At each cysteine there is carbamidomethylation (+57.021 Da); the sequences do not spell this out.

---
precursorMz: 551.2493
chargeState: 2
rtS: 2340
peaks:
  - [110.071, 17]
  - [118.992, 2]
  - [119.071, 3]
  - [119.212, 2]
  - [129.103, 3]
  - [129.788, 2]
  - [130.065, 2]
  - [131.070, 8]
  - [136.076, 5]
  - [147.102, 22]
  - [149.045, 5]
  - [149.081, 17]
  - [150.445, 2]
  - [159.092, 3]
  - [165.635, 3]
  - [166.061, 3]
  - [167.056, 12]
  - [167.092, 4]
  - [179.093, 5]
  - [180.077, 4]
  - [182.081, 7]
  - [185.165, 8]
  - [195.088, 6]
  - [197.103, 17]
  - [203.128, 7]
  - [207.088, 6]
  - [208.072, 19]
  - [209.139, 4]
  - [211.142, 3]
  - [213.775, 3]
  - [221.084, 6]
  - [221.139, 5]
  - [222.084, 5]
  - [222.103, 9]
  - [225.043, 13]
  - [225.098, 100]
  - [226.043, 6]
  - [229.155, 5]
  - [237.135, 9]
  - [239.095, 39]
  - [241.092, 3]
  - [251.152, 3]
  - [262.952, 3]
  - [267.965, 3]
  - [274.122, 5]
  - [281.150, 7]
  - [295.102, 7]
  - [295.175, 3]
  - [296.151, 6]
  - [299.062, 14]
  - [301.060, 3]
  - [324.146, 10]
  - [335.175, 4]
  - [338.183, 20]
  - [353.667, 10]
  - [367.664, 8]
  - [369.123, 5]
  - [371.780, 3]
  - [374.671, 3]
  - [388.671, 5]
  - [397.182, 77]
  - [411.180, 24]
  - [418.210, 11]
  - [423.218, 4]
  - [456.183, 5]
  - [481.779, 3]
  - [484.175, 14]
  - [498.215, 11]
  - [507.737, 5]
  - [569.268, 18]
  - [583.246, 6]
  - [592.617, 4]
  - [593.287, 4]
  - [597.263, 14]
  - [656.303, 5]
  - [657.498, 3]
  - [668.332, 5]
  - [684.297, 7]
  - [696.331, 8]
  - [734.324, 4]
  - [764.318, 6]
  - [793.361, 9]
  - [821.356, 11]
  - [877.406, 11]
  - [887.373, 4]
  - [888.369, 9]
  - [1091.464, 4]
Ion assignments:
y1 +Y	182.081
y2 +V	281.150
y3 +H	418.210
y5 +CW	764.318
y6 +I	877.406
y7^2 +H	507.737
b2 +SH	225.098
b3 +I	338.183
b4 +C	498.215
b5 +W	684.297
b6 +H	821.356
b6^2	411.180
b2-H2O	207.088
a2	197.103
a5	656.303
a6	793.361
internal-WHV	423.218
internal-CWH	484.175
internal-CWHV	583.246
internal-HICW	597.263
immonium H	110.071
immonium Y	136.076
immonium W	159.092
Call: SHICWHVY
Chance of being right: 0.99
Precursor error: -1.9 ppm
Share of listed intensity explained: 39%
Precursor neutral mass: 1100.484 Da
Cleavage: one end was not made by the enzyme
Order not fixed by the main ion series: none

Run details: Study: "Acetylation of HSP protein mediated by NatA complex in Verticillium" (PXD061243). Source organism: Verticillium dahliae. Sample details: strain: Vd592; material: mycelium. Protein digestion was performed with trypsin. Fragmentation by HCD; spectra measured on Q Exactive.